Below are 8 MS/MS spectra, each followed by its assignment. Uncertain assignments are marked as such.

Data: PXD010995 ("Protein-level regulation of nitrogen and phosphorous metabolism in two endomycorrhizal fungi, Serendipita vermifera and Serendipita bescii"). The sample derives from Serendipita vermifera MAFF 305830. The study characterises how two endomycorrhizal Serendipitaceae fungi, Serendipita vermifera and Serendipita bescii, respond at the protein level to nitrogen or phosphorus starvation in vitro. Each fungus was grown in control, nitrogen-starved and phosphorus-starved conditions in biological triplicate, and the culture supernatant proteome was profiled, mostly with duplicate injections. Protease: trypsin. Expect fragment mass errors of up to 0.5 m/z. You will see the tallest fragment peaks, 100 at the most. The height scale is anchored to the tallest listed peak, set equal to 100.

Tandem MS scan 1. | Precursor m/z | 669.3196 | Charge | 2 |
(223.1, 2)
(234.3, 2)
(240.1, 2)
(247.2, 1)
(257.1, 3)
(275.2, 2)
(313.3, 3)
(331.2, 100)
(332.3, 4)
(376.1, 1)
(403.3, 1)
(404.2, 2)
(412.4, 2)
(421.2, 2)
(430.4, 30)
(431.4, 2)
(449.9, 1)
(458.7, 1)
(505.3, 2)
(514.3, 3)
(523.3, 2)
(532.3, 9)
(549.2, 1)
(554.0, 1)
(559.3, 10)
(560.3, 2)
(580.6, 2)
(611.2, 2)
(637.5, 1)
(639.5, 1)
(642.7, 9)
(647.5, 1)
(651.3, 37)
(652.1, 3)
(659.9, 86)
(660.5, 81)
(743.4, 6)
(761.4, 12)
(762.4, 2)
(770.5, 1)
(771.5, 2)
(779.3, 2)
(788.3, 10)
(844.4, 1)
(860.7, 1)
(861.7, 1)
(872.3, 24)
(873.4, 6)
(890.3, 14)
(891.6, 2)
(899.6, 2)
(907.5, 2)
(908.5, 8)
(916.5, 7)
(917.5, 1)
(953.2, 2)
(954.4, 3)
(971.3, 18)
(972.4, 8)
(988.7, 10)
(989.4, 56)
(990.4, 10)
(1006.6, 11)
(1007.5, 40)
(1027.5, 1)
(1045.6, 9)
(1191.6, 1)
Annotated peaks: -
Proposed sequence: none found

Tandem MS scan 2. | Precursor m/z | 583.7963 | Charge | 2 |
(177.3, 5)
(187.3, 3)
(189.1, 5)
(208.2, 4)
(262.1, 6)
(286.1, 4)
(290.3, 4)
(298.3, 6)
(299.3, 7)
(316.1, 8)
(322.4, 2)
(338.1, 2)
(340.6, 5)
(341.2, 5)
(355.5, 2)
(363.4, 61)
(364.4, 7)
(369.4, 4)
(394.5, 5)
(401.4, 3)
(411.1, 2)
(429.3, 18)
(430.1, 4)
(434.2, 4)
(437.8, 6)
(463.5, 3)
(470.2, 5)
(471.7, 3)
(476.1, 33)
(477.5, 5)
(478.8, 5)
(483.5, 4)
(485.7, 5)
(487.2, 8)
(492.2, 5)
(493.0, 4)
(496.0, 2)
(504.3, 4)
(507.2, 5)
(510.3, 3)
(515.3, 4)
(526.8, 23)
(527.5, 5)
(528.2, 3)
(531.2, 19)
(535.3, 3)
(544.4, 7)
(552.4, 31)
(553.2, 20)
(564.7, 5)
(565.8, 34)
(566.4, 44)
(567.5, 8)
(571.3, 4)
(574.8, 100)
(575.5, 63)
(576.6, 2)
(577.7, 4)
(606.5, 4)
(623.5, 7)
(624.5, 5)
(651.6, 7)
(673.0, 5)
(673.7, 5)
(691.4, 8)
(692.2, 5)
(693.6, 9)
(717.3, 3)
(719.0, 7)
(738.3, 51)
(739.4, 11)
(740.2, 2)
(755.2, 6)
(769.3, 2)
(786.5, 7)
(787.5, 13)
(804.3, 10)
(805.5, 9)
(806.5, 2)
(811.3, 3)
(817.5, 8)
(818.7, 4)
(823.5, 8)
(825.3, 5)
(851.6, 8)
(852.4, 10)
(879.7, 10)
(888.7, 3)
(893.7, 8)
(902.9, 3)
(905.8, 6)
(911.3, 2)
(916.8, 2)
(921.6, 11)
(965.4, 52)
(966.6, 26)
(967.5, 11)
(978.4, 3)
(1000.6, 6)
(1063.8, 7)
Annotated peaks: 262.1 = y2; 316.1 = b3; 363.4 = y3; 364.4 = y3 isotope; 411.1 = b4-18; 429.3 = b4; 430.1 = b4 isotope; 476.1 = y4; 526.8 = y9^2+; 574.8 = parent-18^2+; 738.3 = y6; 739.4 = y6 isotope; 804.3 = b7; 851.6 = y7; 965.4 = y8
Proposed sequence: (+57.02)-GSNLDFITSR
Confidence: moderate, 75%

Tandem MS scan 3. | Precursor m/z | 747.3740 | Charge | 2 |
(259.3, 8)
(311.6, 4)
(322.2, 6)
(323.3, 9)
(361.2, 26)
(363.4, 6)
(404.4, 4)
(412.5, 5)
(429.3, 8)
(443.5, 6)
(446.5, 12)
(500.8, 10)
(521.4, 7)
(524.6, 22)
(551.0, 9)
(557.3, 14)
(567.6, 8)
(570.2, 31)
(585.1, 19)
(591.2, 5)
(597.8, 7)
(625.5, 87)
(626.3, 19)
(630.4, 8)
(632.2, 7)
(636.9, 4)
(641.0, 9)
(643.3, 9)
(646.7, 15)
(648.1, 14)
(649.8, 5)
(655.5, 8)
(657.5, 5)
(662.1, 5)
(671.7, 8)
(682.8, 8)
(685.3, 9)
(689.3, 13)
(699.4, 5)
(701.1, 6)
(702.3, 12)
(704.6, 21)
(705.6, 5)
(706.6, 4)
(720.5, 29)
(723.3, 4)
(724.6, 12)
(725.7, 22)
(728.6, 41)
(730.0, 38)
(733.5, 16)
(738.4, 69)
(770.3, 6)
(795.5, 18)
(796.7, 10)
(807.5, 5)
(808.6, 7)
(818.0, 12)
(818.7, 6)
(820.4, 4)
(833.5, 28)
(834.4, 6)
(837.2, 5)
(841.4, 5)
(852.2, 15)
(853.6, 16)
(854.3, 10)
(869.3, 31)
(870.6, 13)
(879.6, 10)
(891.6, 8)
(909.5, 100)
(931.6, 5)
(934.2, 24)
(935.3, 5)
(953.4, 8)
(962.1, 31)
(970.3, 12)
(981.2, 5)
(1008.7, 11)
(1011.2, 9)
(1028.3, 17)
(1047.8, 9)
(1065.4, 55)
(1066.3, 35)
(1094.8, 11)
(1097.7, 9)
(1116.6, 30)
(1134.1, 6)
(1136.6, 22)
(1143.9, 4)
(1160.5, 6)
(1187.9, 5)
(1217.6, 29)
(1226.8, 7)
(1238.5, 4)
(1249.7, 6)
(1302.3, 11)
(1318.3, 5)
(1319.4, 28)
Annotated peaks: 361.2 = y2; 429.3 = b4; 585.1 = b6; 625.5 = y4 or y11^2+; 699.4 = b7; 724.6 = y5; 738.4 = parent-18^2+; 770.3 = b8; 795.5 = y6; 796.7 = y6 isotope; 869.3 = b9; 891.6 = y7-18; 909.5 = y7; 953.4 = b10-17; 970.3 = b10; 1008.7 = y8; 1065.4 = y9; 1066.3 = y9 isotope; 1116.6 = b11-17; 1136.6 = y10; 1249.7 = y11
Proposed sequence: DELAGVNAVTYWR
Confidence: very high, 99%

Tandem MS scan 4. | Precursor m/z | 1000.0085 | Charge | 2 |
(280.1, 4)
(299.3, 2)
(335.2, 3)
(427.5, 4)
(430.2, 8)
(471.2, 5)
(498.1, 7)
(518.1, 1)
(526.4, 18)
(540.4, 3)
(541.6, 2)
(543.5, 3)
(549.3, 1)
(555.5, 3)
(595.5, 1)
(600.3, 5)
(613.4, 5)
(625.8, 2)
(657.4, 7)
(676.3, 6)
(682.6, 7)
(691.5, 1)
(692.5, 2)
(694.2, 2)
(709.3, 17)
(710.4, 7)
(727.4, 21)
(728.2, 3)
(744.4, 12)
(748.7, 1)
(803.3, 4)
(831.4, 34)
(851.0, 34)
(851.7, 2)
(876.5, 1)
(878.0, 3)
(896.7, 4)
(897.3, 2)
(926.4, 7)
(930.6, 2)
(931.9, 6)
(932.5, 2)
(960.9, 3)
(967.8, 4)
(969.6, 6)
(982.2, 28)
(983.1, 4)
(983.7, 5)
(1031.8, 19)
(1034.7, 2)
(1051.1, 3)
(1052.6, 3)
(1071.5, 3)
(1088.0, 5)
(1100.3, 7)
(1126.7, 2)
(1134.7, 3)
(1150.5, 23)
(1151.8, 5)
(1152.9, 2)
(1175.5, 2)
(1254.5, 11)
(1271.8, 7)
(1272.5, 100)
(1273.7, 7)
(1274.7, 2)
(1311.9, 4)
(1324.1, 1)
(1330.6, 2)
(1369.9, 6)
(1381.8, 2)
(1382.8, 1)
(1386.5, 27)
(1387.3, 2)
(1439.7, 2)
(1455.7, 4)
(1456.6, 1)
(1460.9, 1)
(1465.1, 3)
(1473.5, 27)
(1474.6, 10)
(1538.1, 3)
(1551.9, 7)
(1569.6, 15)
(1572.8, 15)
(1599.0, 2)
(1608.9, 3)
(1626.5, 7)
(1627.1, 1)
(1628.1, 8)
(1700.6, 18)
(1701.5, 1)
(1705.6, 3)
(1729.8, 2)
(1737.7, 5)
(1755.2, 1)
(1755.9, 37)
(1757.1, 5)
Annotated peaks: 299.3 = b2; 430.2 = y4; 526.4 = b4; 543.5 = y5; 600.3 = y6; 613.4 = b5; 657.4 = y7; 709.3 = b6-18; 727.4 = b6; 728.2 = b6 isotope; 744.4 = y8; 831.4 = y9; 851.0 = y18^2+; 930.6 = y10; 1031.8 = y11; 1052.6 = b10-17; 1071.5 = y12-17; 1150.5 = b11-18; 1175.5 = y13; 1254.5 = y14-18; 1272.5 = y14; 1381.8 = b14-18; 1386.5 = y15; 1387.3 = y15 isotope; 1455.7 = y16-18; 1473.5 = y16; 1474.6 = y16 isotope; 1551.9 = b16-18; 1569.6 = b16; 1572.8 = y17; 1608.9 = b17-18; 1700.6 = y18; 1701.5 = y18 isotope; 1755.9 = b18
Proposed sequence: (+57.02)-IQQVSNPSGTVSSGGLGEPK
Confidence: moderate, 65%

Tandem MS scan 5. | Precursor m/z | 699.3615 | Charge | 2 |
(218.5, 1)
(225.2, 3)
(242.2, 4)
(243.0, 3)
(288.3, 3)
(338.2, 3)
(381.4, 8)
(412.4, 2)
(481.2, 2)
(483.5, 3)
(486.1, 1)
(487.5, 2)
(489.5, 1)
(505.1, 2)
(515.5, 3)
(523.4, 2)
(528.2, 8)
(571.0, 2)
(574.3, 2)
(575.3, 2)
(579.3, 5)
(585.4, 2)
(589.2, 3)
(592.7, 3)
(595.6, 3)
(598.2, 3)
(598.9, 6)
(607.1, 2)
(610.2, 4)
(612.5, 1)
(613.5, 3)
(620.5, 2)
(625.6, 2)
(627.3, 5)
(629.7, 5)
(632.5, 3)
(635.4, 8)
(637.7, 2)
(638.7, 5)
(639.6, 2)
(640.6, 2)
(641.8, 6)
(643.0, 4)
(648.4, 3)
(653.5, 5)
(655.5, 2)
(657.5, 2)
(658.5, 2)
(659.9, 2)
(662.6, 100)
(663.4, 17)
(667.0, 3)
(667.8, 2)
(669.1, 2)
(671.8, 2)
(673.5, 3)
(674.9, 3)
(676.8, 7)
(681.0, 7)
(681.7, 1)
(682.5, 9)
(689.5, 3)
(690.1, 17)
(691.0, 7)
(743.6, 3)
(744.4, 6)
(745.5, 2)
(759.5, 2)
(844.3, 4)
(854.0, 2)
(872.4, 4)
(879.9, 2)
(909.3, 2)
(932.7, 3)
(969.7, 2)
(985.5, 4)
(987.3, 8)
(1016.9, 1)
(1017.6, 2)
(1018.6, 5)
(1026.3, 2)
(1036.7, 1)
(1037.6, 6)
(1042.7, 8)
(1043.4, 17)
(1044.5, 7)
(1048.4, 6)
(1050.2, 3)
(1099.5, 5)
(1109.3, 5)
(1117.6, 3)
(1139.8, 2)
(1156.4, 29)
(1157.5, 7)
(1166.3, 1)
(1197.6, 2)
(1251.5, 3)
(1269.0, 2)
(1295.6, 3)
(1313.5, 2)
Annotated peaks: 242.2 = b2; 338.2 = b3-17; 528.2 = y4; 690.1 = parent-18^2+; 872.4 = y7; 1043.4 = y9; 1044.5 = y9 isotope; 1156.4 = y10; 1157.5 = y10 isotope; 1251.5 = b11
Proposed sequence: LQLGNQSQ(+0.98)FYAK
Confidence: moderate, 65%
Competing matches: LQLGNQ(+0.98)SQFYAK - very low, 30%
The site of the modification is ambiguous.

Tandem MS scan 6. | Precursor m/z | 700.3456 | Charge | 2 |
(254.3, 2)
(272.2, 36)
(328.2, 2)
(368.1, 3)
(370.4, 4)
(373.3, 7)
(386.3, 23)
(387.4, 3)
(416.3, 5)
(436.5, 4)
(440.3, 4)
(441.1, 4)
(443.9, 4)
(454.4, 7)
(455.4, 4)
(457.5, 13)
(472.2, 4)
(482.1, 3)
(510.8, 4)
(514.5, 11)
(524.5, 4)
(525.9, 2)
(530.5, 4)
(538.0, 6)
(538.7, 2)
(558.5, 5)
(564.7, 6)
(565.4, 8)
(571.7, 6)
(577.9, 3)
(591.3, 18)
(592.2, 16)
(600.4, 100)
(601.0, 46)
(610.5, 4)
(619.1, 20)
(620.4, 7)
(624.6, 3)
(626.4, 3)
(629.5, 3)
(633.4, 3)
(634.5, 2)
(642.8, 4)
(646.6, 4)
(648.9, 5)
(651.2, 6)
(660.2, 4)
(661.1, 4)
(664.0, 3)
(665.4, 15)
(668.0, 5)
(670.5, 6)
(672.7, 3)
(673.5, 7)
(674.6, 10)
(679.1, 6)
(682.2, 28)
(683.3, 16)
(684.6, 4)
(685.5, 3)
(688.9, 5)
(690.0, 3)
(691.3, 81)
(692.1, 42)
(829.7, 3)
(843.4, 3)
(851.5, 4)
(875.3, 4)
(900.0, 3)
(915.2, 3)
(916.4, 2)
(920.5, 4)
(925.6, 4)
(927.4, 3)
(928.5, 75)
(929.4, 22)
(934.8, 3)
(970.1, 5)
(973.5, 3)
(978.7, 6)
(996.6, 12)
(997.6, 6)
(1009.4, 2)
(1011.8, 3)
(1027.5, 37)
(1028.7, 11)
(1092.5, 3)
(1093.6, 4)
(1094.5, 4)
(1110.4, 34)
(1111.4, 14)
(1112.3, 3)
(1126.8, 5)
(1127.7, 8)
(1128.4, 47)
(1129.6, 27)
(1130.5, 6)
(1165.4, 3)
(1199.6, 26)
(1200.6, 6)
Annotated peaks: -
Proposed sequence: not identified

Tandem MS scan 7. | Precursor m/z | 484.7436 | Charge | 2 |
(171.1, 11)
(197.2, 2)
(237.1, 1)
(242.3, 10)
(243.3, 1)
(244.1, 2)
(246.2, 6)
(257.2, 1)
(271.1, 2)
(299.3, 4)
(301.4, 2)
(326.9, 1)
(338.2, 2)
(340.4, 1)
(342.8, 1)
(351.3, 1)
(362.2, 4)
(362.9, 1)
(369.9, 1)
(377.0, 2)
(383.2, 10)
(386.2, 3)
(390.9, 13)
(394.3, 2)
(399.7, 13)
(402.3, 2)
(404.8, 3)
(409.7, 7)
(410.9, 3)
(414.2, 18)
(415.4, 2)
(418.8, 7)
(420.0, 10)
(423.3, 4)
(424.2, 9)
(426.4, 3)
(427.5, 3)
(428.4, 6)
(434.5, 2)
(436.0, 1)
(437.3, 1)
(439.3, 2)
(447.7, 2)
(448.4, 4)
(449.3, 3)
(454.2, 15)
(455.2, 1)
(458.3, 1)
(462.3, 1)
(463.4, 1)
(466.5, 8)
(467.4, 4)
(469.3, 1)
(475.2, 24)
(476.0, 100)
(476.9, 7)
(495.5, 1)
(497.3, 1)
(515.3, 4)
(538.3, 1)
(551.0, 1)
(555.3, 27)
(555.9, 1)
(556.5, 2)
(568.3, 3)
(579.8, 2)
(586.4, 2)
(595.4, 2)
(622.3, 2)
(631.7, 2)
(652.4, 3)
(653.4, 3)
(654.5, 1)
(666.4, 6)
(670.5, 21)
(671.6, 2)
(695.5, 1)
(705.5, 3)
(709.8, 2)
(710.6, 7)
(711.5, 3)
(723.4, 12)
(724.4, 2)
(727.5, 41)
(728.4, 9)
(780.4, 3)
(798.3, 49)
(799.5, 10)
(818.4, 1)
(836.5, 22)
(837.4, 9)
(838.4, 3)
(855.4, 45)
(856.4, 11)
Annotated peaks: 171.1 = b2; 242.3 = b3; 246.2 = y2; 271.1 = a4; 299.3 = b4; 383.2 = y3; 386.2 = a5; 390.9 = y8-18^2+; 399.7 = y8^2+; 414.2 = b5; 415.4 = b5 isotope; 454.2 = y4; 455.2 = y4 isotope; 476.0 = parent-18^2+; 515.3 = b6; 555.3 = y5; 568.3 = b7-18; 586.4 = b7; 652.4 = y6-18; 670.5 = y6; 671.6 = y6 isotope; 723.4 = b8; 724.4 = b8 isotope; 727.5 = y7; 728.4 = y7 isotope; 780.4 = y8-18; 798.3 = y8; 799.5 = y8 isotope; 836.5 = b9; 855.4 = y9; 856.4 = y9 isotope
Proposed sequence: IGAGDTAHIN
Confidence: very high, 99%

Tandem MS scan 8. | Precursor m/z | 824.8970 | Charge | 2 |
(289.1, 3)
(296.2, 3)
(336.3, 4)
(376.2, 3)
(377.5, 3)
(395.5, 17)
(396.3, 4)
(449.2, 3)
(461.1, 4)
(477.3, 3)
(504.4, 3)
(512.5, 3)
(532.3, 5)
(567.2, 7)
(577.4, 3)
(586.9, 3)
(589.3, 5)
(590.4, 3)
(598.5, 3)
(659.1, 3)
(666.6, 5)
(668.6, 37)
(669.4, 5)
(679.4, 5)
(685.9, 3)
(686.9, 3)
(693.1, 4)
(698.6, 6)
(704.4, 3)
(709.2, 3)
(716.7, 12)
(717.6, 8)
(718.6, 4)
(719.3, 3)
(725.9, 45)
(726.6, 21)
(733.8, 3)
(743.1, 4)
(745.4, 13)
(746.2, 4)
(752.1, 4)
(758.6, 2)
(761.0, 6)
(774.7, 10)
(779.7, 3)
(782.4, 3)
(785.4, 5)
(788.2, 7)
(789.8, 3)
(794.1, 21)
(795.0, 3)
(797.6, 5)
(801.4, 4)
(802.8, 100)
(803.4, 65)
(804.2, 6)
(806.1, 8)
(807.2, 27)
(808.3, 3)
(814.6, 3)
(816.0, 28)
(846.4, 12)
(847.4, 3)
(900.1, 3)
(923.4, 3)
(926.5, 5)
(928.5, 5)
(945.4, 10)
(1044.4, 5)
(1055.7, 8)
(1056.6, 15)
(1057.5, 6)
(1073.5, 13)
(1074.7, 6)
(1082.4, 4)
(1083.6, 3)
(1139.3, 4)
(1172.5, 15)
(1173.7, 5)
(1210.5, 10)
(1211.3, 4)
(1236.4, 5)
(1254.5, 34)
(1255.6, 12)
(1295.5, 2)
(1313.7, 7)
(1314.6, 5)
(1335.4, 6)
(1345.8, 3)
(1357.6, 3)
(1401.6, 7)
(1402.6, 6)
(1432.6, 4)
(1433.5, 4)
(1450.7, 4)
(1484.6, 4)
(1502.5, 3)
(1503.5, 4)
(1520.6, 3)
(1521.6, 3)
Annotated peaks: -
Proposed sequence: unknown